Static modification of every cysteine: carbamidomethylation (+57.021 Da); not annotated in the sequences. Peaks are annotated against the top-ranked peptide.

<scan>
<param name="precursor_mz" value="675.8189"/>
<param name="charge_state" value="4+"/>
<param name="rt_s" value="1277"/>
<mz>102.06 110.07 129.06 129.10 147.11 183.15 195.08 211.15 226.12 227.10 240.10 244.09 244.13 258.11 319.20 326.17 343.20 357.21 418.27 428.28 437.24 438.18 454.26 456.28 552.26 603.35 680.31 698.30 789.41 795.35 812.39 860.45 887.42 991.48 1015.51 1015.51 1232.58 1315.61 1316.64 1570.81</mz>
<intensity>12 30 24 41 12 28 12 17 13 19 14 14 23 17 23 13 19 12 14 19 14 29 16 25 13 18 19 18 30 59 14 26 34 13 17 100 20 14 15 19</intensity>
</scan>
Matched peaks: y_1 = 147.11, y_9 = 1015.51, y_12 = 1315.61, b_2 = 258.11, y_1-H2O = 129.10, b_2-H2O = 240.10, a_1 = 102.06, int PPLE = 437.24, int PPLED = 552.26, int PLEDQD = 698.30, imm. H = 110.07
Interpretation: EQPPLEDQDPVHGQDPATRQEEGK
Estimated confidence: possible
Lower-ranked matches: none
Observed mass: 2699.246 Da

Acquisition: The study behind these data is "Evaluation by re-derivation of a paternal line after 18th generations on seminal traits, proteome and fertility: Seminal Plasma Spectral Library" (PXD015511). Organism of origin: Oryctolagus cuniculus. Peptides were produced with trypsin as the protease. The peptides were measured on TripleTOF 5600.